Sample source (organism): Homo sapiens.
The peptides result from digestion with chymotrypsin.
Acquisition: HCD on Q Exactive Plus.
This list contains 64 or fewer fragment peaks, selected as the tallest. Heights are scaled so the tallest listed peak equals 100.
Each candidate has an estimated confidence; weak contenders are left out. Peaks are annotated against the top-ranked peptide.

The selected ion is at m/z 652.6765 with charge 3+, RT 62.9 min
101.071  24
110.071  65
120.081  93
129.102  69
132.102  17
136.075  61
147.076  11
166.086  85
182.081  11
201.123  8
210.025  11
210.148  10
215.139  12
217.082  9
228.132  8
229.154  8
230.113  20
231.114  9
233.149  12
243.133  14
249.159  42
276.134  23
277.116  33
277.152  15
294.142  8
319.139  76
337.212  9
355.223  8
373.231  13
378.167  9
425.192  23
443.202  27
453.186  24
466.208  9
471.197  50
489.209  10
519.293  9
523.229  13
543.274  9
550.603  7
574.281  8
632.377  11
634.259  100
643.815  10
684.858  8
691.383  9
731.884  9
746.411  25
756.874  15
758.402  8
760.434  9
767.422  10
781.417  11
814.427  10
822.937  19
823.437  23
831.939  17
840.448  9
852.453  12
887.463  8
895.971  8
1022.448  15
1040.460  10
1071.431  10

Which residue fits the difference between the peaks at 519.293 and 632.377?
gap=113.084; residue=leucine or isoleucine (L/I); residue mass=113.084

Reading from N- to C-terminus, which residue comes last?
It is phenylalanine (F).

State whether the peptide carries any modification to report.
No, none.

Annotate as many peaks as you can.
166.09 → y1
294.14 → y2
852.45 → y7
840.45 → y14²⁺
277.15 → b2
519.29 → b4
632.38 → b5
760.43 → b6
731.88 → b12²⁺
781.42 → b13²⁺
831.94 → b14²⁺
895.97 → b15²⁺
276.13 → y2-H2O
277.12 → y2-NH3
378.17 → y3-NH3
822.94 → b14-H2O²⁺
823.44 → b14-NH3²⁺
887.46 → b15-NH3²⁺
249.16 → a2
101.07 → imm(Q)
120.08 → imm(F)
136.08 → imm(Y)

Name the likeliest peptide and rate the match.
YLKNLQTNETRTVTQF
Chance of being right: 0.99
Alternatives: none in contention

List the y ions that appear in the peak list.
y1, y2, y7 and y14.

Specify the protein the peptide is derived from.
Receptor-type tyrosine-protein phosphatase N2 (PTPRN2, Q92932), residues 891 to 906.

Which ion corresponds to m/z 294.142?
Peak m/z 294.142 -> y2: the last 2 residues (QF), charge 1+.